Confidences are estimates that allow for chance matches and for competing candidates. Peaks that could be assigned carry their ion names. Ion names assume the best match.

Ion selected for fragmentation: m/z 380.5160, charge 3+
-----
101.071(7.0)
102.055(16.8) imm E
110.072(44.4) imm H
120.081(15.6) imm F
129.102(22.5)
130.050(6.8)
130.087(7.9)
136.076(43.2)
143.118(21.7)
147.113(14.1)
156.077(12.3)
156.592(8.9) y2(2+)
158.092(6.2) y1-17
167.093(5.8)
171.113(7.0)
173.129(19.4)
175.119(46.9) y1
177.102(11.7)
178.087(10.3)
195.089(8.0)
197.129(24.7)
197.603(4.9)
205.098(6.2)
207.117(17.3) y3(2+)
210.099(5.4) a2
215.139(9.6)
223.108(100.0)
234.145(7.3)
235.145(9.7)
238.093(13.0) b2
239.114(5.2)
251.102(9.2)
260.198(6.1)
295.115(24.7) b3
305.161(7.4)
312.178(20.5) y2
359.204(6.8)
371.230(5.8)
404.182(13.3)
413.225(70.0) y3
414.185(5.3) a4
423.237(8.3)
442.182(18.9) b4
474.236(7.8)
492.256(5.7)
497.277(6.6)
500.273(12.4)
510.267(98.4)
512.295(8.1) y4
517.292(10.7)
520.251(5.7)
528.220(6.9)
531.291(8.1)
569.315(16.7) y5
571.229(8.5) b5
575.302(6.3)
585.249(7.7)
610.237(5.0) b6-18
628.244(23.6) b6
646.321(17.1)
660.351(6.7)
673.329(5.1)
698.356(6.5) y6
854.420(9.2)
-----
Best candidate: (+43.01)-GHGFEGVTHR (prob. 0.90)
Mods: carbamylation on the N-terminus; Precursor mass error: -0.6 ppm; Share of listed intensity explained: 38%; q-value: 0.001; Protein match: Large ribosomal subunit protein uL3 (RPL3, Q59LS1); Observed mass: 1138.526 Da; Residues the ladder does not order: G1-H2

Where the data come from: Digestion: trypsin. The fragments were produced by HCD.